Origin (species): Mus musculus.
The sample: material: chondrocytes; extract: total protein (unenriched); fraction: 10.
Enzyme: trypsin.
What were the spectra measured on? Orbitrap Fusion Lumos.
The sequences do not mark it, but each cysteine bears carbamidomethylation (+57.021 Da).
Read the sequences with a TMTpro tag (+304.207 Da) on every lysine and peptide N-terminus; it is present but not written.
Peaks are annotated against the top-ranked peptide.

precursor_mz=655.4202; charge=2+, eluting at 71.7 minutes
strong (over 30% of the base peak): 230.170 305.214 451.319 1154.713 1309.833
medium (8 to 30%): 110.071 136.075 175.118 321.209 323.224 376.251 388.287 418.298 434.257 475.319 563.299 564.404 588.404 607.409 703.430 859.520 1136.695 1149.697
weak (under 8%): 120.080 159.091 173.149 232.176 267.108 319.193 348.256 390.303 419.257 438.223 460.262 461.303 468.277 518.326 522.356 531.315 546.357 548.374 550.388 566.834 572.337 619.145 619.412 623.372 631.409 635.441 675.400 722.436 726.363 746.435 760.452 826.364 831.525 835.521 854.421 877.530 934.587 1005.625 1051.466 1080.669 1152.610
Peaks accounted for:
305.214	intact tag
348.256	a(1)
376.251	b(1)
451.319	y(1)
475.319	b(2)
550.388	y(2)
588.404	b(3)
607.409	y(3)
703.430	b(4)
722.436	y(4)
760.452	b(5)
831.525	a(6)
835.521	y(5)
859.520	b(6)
934.587	y(6)
1309.833	precursor
Match: AVLDGVK (near certain)
Modified residues: only the fixed ones
Chemical formula: C47[13C]14H106N10[15N]4O16
Error: -0.3 ppm
Matched intensity: 40%
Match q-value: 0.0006
Taxon: Mus musculus
Observed mass: 1308.826 Da
Order not fixed by the main ion series: none